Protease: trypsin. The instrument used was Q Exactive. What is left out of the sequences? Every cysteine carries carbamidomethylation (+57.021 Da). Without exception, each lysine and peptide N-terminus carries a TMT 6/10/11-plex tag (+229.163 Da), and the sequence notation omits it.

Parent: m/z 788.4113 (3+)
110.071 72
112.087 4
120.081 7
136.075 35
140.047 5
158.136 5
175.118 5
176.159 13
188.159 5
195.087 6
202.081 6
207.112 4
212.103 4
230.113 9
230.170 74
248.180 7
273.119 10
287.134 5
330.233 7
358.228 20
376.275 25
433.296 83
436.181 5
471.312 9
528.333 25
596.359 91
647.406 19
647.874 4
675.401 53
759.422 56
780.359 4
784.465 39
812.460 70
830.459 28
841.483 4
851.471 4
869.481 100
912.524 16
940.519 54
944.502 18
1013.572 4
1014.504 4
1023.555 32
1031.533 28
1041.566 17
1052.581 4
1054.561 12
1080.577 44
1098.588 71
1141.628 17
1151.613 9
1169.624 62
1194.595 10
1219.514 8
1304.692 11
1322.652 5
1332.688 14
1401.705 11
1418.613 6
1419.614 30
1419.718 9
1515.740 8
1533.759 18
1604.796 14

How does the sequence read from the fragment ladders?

Neutral precursor mass: 2362.212 Da, from m/z 788.4113 at charge 3+.

y series | from C-terminus | start H2O + H+ (19.018):
y1 376.275: +357.257 = K(+229.16)
y2 433.296: +57.021 = G
y3 596.359: +163.063 = Y
y4 759.422: +163.063 = Y
y5 830.459: +71.037 = A
y6 944.502: +114.043 = N
y7 1031.533: +87.031 = S
y8 1194.595: +163.062 = Y
y 1322.652: +128.057 = maybe Q, or A + G; order not shown
From: last y ion; to: whole peptide (MH+); difference: 1040.57 = an unread stretch

b series, N-terminal end first, starting from the mass of a proton (1.007):
b1 358.228: +357.221 = Q with the terminal +229.16
b2 471.312: +113.084 = L/I
b3 528.333: +57.021 = G
b4 675.401: +147.068 = F
b5 812.460: +137.059 = H
b6 869.481: +57.021 = G
b7 940.519: +71.038 = A
b8 1041.566: +101.047 = T
b9 1098.588: +57.022 = G
b10 1169.624: +71.036 = A
b11 1332.688: +163.064 = Y
b12 1419.718: +87.030 = S
b13 1533.759: +114.041 = N
b14 1604.796: +71.037 = A

matched_peptide = QLGFHGATGAYSNAYYGK; calculated_mass = 2362.211 Da. Telling L from I takes more than these masses.

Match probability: 0.99
Peak labels:
ion	m/z
H immonium	110.071
F immonium	120.081
Y immonium	136.075
internal HG	195.087
internal SN	202.081
internal GAT-18	212.103
internal GAT	230.113
intact tag	230.170
internal SNA	273.119
internal GATG	287.134
a1	330.233
b1	358.228
y1	376.275
y2	433.296
internal AYSN	436.181
b2	471.312
b3	528.333
y3	596.359
a4	647.406
b4	675.401
y4	759.422
a5	784.465
b5	812.460
y5	830.459
a6	841.483
b6-18	851.471
b6	869.481
a7	912.524
b7	940.519
y6	944.502
a8	1013.572
y7-17	1014.504
b8-18	1023.555
y7	1031.533
b8	1041.566
b9-18	1080.577
b9	1098.588
a10	1141.628
b10-18	1151.613
b10	1169.624
y8	1194.595
a11	1304.692
y10	1322.652
b11	1332.688
b12-18	1401.705
b12	1419.718
b13-18	1515.740
b13	1533.759
b14	1604.796